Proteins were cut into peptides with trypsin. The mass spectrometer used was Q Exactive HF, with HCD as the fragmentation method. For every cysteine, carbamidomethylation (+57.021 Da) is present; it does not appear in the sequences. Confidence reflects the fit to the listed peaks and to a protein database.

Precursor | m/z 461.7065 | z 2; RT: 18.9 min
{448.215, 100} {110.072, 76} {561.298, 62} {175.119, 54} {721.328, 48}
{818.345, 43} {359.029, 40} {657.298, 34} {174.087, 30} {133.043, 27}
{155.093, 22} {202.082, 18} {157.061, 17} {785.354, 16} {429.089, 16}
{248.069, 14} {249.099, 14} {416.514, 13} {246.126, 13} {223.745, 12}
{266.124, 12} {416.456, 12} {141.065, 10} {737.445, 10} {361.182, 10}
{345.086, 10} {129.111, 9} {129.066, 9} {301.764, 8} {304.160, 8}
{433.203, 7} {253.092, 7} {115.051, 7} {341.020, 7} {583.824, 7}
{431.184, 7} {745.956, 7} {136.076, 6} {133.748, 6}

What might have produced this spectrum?
NSCISGER
Confidence: 0.99

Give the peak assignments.
y1+ +R 175.119, y2+ +E 304.160, y3+ +G 361.182, y4+ +S 448.215, y5+ +I 561.298, y6+ +C 721.328, b2+ +NS 202.082, y4-NH3+ 431.184, b3-NH3+ 345.086, a2+ 174.087, internal SC 248.069, Imm-C(cam) 133.043

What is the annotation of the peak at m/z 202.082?
It is b2+ at m/z 202.082: the first 2 residues (NS), charge 1+.